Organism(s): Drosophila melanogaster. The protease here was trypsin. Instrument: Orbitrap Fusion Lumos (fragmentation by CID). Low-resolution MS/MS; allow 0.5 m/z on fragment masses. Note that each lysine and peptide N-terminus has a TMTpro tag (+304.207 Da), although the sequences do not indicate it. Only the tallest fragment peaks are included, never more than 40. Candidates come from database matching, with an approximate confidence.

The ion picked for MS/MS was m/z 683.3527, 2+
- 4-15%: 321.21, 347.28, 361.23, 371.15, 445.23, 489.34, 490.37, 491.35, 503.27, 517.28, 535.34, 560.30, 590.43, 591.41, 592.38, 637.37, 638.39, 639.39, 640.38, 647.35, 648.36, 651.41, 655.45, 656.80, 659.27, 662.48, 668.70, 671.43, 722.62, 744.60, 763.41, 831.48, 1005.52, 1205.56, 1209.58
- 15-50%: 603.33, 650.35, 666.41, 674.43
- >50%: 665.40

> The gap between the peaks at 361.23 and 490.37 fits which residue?
With a residue mass of 129.04, glutamate (E) matches the gap of 129.14.

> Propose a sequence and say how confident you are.
1. DDLDLEWR, probability 0.98

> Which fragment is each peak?
y(2) = 361.23; y(3) = 490.37; y(4) = 603.33; y(6) = 831.48; b(2) = 535.34; b(3) = 648.36; b(4) = 763.41; b(6) = 1005.52; b(2)-H2O = 517.28; parent-H2O++ = 674.43